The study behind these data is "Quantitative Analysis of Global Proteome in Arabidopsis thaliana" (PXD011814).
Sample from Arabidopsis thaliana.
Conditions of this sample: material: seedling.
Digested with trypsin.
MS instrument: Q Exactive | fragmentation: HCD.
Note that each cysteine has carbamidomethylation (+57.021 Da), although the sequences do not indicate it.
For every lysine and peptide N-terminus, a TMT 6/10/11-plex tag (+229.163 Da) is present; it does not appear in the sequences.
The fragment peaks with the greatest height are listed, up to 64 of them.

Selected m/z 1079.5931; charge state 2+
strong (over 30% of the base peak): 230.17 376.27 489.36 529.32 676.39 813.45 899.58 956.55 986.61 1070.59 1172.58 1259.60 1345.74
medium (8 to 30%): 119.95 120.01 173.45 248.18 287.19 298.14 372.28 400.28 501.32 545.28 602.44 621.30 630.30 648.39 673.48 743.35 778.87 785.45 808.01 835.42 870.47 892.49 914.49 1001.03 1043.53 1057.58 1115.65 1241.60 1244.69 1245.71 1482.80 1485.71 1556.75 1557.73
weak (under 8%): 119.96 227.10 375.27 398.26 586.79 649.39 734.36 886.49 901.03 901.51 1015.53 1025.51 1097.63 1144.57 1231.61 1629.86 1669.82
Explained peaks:
227.10,internal PE
230.17,tag ion
287.19,b1
298.14,internal PEA
372.28,a2
376.27,y1
400.28,b2
489.36,y2
501.32,a3
529.32,b3
586.79,b8++
602.44,y3
621.30,b9-H2O++
630.30,b9++
648.39,a4
673.48,y4
676.39,b4
734.36,b11-H2O++
743.35,b11++
778.87,b12++
785.45,a5
813.45,b5
835.42,b13++
886.49,a6
899.58,y6
914.49,b6
986.61,y7
1015.53,a7
1025.51,b7-H2O
1043.53,b7
1070.59,precursor-H2O++
1097.63,y8-H2O
1115.65,y8
1144.57,a8
1172.58,b8
1231.61,a9
1241.60,b9-H2O
1244.69,y9
1259.60,b9
1345.74,y10
1482.80,y11
1485.71,b11
1556.75,b12
1629.86,y12
1669.82,b13
Candidate peptides:
* GIEFHTEESPEAIIK (0.99)
Modifications: only the fixed ones | Monoisotopic mass: 2157.1723 Da | Precursor mass error: -0.3 ppm | Order not shown by the fragments: P10-E11